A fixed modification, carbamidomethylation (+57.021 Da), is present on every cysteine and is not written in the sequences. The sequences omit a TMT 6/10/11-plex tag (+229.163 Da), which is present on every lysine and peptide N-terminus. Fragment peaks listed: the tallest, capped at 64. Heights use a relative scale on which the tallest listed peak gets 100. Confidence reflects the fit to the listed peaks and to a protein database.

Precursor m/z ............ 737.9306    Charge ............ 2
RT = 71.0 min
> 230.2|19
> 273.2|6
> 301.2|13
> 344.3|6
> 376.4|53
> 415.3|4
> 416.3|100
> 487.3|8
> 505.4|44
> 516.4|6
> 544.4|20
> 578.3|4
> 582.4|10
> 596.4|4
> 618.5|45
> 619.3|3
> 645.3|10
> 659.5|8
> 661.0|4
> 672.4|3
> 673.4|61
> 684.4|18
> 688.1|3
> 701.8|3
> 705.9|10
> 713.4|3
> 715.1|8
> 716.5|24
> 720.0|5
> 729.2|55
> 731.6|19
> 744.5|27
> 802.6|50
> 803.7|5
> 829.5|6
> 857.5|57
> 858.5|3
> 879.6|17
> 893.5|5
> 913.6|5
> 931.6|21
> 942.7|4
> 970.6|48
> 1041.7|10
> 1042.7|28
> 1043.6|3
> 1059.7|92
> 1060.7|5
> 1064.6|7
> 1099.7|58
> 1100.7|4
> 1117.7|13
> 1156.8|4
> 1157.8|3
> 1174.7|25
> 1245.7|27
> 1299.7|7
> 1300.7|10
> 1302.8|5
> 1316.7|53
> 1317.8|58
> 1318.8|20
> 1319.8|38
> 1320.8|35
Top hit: ADQEALLEK (confidence 0.99)
Modifications: only the fixed ones; Elemental formula: C59[13C]8H113N13[15N]2O21; Explained intensity: 68%; Protein: Equilibrative nucleoside transporter 3 (SLC29A3, Q9BZD2); Location: 26-34; Order taken from the database: none
Peak annotations: y1 376.4; y2 505.4; y3 618.5; y4 731.6; y5 802.6; y6 931.6; y7 1059.7; y8 1174.7; b1 301.2; b2 416.3; b3 544.4; b4 673.4; b5 744.5; b6 857.5; b7 970.6; b8 1099.7; y2-H2O 487.3; y6-H2O 913.6; y7-H2O 1041.7; y7-NH3 1042.7; y8-H2O 1156.8; a1 273.2; a3 516.4; a5 716.5; a6 829.5; a7 942.7; precursor-H2O++ 729.2; y3 13C 619.3; y5 13C 803.7; b6 13C 858.5; y7-NH3 13C 1043.6; y7 13C 1060.7; b8 13C 1100.7

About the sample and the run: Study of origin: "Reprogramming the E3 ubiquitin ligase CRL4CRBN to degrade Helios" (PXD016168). Species sampled: Homo sapiens. Sample details: run type: fraction series; strain: Jurkat; material: cells; health: T-cell acute lymphoblastic leukemia cell line; time: 4 hours; tmt channels: vehicle (DMSO) x3, ALV1 1 µM, ALV2 1 µM; fraction: 22. For digestion, trypsin was used. Spectra were recorded on Orbitrap Fusion Lumos using CID fragmentation. Fragment m/z values are accurate only to about 0.5.